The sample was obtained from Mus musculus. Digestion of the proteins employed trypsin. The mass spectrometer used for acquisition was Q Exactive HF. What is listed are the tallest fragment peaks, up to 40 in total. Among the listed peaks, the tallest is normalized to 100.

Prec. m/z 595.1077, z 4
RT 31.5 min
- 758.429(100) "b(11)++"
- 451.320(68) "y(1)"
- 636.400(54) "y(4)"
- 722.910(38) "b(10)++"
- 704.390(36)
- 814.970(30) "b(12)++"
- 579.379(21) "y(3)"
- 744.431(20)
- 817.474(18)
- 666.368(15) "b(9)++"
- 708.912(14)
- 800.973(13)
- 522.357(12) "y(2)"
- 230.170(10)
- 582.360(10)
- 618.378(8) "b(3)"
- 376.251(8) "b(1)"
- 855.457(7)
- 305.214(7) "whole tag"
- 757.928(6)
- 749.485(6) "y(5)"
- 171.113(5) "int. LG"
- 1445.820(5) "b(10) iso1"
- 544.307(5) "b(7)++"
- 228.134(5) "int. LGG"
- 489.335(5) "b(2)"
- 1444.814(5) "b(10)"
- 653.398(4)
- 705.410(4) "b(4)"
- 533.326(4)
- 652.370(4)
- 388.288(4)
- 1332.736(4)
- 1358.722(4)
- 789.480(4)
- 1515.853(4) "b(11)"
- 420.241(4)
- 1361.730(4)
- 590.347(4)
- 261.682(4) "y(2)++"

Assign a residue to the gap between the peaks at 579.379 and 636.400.
It works out to 57.021, which fits glycine (G) (residue mass 57.021).

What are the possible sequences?
* [TMTpro]-ALESPERPFLAILGGAK[TMTpro]: 0.99

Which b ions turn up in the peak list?
b1, b2, b3, b4, b7, b9, b10, b11 and b12.